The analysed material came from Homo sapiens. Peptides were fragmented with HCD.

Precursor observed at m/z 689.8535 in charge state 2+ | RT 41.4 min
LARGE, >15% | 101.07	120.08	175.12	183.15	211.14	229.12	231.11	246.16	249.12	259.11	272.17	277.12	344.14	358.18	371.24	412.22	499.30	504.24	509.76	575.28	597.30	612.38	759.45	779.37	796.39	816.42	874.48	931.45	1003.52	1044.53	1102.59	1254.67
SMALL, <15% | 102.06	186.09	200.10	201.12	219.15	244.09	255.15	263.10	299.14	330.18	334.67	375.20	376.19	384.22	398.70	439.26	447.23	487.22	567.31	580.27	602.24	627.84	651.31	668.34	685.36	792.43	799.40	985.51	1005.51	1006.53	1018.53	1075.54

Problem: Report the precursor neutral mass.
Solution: The expression (m/z − 1.00728) × 2 evaluates to 1377.692 Da.

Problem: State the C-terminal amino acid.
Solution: That is arginine (R).

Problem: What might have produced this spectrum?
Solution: EFVEDFIQVPR
P(correct): 99%
Alternatives: none

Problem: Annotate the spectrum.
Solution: {"1003.52": "y8", "249.12": "a2", "874.48": "y7", "277.12": "b2", "272.17": "y2", "759.45": "y6", "1102.59": "y9", "499.30": "y4", "612.38": "y5", "120.08": "immonium F", "371.24": "y3", "358.18": "b3-H2O", "175.12": "y1", "101.07": "immonium Q", "229.12": "internal VE", "504.24": "internal DFIQ", "344.14": "internal VED", "259.11": "b2-H2O", "602.24": "b5-H2O", "985.51": "y8-H2O", "376.19": "b3", "201.12": "internal VE-CO", "102.06": "a1", "255.15": "y2-NH3", "487.22": "b4-H2O", "263.10": "internal DF"}

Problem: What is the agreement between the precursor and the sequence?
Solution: Error in ppm: -0.3 (calculated m/z 689.8537).